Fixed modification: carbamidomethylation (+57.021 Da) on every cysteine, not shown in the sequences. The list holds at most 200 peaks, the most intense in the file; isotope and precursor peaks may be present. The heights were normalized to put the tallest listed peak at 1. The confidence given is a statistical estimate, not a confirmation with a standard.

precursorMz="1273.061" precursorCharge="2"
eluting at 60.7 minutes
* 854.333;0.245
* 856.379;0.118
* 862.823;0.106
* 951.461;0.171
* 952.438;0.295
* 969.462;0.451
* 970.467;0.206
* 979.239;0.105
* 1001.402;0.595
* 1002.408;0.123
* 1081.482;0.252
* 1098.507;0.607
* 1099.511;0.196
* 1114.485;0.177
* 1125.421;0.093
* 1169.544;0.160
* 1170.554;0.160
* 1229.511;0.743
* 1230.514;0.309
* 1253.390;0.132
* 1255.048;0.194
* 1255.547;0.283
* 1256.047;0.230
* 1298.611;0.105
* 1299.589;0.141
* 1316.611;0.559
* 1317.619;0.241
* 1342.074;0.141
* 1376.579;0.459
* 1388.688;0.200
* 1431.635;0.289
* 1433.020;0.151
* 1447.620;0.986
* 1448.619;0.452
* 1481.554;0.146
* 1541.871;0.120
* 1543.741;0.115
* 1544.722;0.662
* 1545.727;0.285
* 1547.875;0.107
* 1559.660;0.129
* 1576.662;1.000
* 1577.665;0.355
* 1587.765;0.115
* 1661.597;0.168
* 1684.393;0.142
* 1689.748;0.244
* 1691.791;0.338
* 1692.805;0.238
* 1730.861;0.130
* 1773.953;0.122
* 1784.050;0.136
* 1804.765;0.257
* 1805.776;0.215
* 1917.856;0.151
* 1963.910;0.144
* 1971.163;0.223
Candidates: {"GVNDNQLDIEAFDIFSNASCTTN": 0.99}
PTMs: only the fixed ones
Elemental formula: C106H161N29O42S
Matched intensity: 78%
Cleavages seen: 11 of 22
Source protein: Glyceraldehyde-3-phosphate dehydrogenase 2 (gapA2, P64180)
Protein positions: 134-156
Protein's organism: Staphylococcus aureus
Residues whose order the peaks leave open: G1-Q6, S16-A18, S19-N23
Fragment annotation:
m/z 854.333: y8
m/z 1001.402: y9
m/z 1114.485: y10
m/z 1229.511: y11
m/z 1376.579: y12
m/z 1447.620: y13
m/z 1576.662: y14
m/z 1689.748: y15
m/z 1804.765: y16
m/z 1917.856: y17
m/z 856.379: b8
m/z 969.462: b9
m/z 1098.507: b10
m/z 1169.544: b11
m/z 1316.611: b12
m/z 1431.635: b13
m/z 1544.722: b14
m/z 1691.791: b15
m/z 1963.910: b18
m/z 951.461: b9-H2O
m/z 952.438: b9-NH3
m/z 1081.482: b10-NH3
m/z 1298.611: b12-H2O
m/z 1299.589: b12-NH3
m/z 970.467: b9+i
m/z 1002.408: y9+i
m/z 1099.511: b10+i
m/z 1170.554: b11+i
m/z 1230.514: y11+i
m/z 1317.619: b12+i
m/z 1448.619: y13+i
m/z 1545.727: b14+i
m/z 1577.665: y14+i
m/z 1692.805: b15+i
m/z 1805.776: y16+i

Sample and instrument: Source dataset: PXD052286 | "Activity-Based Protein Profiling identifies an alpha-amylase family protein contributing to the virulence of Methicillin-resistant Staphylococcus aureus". Sample origin: Staphylococcus aureus. Recorded for this sample: strain: USA300 JE2; material: cells; medium: tryptic soy agar with 100 mM MgCl2; time: 24 h growth; extract: streptavidin enrichment of probe-labelled proteins. Proteins were subjected to digestion with trypsin. MS instrument: LTQ Orbitrap | fragmentation: CID.